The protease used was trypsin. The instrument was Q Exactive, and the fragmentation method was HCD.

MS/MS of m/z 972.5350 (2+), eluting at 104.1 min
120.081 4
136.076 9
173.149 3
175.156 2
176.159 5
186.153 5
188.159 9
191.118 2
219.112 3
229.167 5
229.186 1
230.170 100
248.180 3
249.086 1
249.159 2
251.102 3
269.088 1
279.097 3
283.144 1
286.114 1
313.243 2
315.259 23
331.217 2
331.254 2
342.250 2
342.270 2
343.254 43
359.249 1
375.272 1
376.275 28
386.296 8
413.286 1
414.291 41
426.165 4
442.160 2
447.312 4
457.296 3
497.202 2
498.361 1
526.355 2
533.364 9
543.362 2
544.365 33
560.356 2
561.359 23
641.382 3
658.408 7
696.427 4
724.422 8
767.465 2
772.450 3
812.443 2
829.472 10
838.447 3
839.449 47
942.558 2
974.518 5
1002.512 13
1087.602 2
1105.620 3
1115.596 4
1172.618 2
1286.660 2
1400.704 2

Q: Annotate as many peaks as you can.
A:
| m/z | ion |
|---|---|
| 376.28 | y1 |
| 447.31 | y2 |
| 544.37 | y3 |
| 658.41 | y4 |
| 772.45 | y5 |
| 829.47 | y6 |
| 942.56 | y7 |
| 1105.62 | y8 |
| 343.25 | b1 |
| 414.29 | b2 |
| 561.36 | b3 |
| 724.42 | b4 |
| 839.45 | b5 |
| 1002.51 | b6 |
| 1115.60 | b7 |
| 1172.62 | b8 |
| 1286.66 | b9 |
| 1400.70 | b10 |
| 359.25 | y1-17 |
| 526.36 | y3-18 |
| 641.38 | y4-17 |
| 812.44 | y6-17 |
| 315.26 | a1 |
| 386.30 | a2 |
| 533.36 | a3 |
| 696.43 | a4 |
| 974.52 | a6 |
| 1087.60 | a7 |
| 191.12 | AF-28 internal |
| 219.11 | AF internal |
| 251.10 | YD-28 internal |
| 279.10 | YD internal |
| 286.11 | GNN internal |
| 426.17 | FYD internal |
| 442.16 | YDY internal |
| 497.20 | AFYD internal |
| 120.08 | imm. F |
| 136.08 | imm. Y |
| 230.17 | whole tag |

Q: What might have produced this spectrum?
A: [TMT6plex]-LAFYDYIGNNPAK[TMT6plex]
How sure: firm, 99%
Not ruled out: none found